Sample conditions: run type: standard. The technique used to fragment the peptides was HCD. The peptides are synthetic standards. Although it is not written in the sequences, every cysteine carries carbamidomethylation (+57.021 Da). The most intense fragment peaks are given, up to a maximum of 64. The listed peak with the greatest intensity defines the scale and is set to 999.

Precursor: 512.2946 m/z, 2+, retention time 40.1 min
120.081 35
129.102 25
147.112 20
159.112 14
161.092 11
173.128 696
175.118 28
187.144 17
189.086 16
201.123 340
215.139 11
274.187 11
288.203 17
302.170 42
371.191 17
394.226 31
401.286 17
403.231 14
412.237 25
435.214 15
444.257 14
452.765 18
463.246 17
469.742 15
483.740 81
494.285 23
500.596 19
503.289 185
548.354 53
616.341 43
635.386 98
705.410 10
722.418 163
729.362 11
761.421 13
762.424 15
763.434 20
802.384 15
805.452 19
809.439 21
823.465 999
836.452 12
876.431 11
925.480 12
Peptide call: TVTSSFLIR, near certain
Matched intensity: 85%; Bonds covered: 7 of 8; Precursor neutral mass: 1022.575 Da; Order taken from the database: T1-V2
Fragment annotation: immonium F at 120.081, int(TS-CO) at 161.092, a2 at 173.128, y1 at 175.118, int(TS) at 189.086, b2 at 201.123, y2 at 288.203, b3 at 302.170, b4-H2O at 371.191, y3 at 401.286, y7-H2O++ at 403.231, y7++ at 412.237, y8-H2O++ at 452.765, parent-H2O++ at 503.289, y4 at 548.354, y5 at 635.386, y6 at 722.418, y7-H2O at 805.452, y7 at 823.465